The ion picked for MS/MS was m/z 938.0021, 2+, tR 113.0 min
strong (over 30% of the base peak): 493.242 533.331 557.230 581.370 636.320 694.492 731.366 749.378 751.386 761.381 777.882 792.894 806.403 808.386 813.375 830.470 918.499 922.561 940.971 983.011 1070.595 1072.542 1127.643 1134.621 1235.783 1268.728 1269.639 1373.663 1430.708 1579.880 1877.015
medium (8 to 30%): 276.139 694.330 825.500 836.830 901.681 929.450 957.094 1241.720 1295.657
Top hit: LFEM[Oxidation]VLGPAAYNVPLPK
Estimated confidence: 60%
Not ruled out: RNLDIERPTYTNLNR [5%]
Interpreted peaks, assuming the first:
m/z 830.470: y7+
m/z 749.378: b6+
m/z 806.403: b7+
m/z 731.366: b6-H2O+

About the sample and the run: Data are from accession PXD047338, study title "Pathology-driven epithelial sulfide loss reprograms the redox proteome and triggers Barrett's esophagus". Biological source: Homo sapiens. Sample details: material: esophageal biopsy. Proteins were cut into peptides with trypsin. What were the spectra measured on? timsTOF Pro 2.